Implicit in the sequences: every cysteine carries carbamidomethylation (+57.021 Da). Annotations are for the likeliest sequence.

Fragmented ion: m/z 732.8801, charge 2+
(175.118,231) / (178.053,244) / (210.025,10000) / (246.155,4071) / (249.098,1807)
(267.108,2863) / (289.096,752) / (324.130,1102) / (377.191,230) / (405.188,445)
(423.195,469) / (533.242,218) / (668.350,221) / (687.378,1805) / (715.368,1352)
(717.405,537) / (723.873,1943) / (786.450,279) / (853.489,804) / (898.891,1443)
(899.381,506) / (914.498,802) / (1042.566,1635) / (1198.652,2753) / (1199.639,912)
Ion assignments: [(175.12, "y1+"), (246.16, "y2+"), (687.38, "y7+"), (786.45, "y8+"), (914.50, "y9+"), (1042.57, "y10+"), (1198.65, "y12+"), (267.11, "b2+"), (324.13, "b3+"), (423.20, "b4+"), (249.10, "b2-H2O+"), (405.19, "b4-H2O+"), (533.24, "b5-H2O+"), (723.87, "prec-H2O++")]
Suggested sequence: EHGVQQVAAAIDAR (firm)
Mods: none
Theoretical neutral mass: 1463.7481 Da
Cleavages seen: 8 of 13
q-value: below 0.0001
Source protein: tRNA threonylcarbamoyladenosine biosynthesis protein TsaB (tsaB, Q88MR3)
Species: Pseudomonas putida
Residues the ladder does not order: E1-H2, A8-D12

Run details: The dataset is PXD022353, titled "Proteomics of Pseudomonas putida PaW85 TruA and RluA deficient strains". The biological source of the sample is Pseudomonas putida KT2440. Sample details: strain: PaW85 (KT2440 isogenic); material: whole cells; genotype: rluA deletion; medium: M9 glucose + casamino acids; time: mid-log phase. Protein digestion was performed with trypsin. The measurements were made on LTQ Orbitrap XL.